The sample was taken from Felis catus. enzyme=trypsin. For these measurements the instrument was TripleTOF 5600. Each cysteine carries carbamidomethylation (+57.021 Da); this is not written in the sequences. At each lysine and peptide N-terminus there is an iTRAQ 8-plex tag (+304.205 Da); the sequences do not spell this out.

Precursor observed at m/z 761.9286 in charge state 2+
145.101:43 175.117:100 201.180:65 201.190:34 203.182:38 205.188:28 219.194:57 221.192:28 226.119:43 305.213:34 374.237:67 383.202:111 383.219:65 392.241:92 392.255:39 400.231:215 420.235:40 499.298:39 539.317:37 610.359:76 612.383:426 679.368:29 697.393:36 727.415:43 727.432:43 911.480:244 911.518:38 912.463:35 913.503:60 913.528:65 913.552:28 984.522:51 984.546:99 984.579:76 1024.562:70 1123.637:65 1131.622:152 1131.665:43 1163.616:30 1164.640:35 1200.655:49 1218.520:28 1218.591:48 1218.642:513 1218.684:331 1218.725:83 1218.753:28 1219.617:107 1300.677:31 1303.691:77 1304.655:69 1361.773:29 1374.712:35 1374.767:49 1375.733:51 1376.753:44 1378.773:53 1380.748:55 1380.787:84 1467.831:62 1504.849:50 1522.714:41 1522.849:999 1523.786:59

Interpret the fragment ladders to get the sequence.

The neutral mass calculated from the precursor m/z 761.9286 and charge 2+ is 1521.843 Da.

The y series is read from the C-terminus and starts from water plus a proton (19.018):
y1 175.117: +156.099 = R
y3 400.231: +225.114 = a gap that may be P + Q (this step gives no order)
y4 499.298: +99.067 = V
y5 612.383: +113.085 = L/I
y6 727.415: +115.032 = D
y 913.503: +186.088 = a gap that may be W, or S + V (this step gives no order)
y 984.546: +71.043 = A
y 1131.622: +147.076 = F
Mass difference, last y ion to MH+: 391.23 = S with the terminal +304.21

b fragments, read from the N-terminus, starting with one proton (1.007):
b1 392.241: +391.234 = S with the terminal +304.21
b2 539.317: +147.076 = F
b3 610.359: +71.042 = A
b4 697.393: +87.034 = S
b6 911.480: +214.087 = a gap that may be D + V (this step gives no order)
b7 1024.562: +113.082 = L/I
b8 1123.637: +99.075 = V
Difference between MH+ less water and the last b ion: 381.20 = a gap that this step does not resolve

Across the two ladders, b 697.393 to the complement of y 727.415: 99.05 = V

Reading, N- to C-terminus: SFASVDLV{225.114}R (unresolved stretches are given as masses). Read L as L or I.

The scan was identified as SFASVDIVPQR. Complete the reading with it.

PQ accounts for the 225.114 gap (calc. 225.111).
Its calculated mass is 1521.846 Da, and the precursor gives 1521.843.

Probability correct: 99%
What each peak is: 175.117 -> y1, 305.213 -> tag ion, 383.202 -> y3-NH3, 392.241 -> b1, 400.231 -> y3, 499.298 -> y4, 539.317 -> b2, 610.359 -> b3, 612.383 -> y5, 679.368 -> b4-H2O, 697.393 -> b4, 727.415 -> y6, 911.480 -> b6, 913.503 -> y8, 984.546 -> y9, 1024.562 -> b7, 1123.637 -> b8, 1131.622 -> y10, 1522.849 -> precursor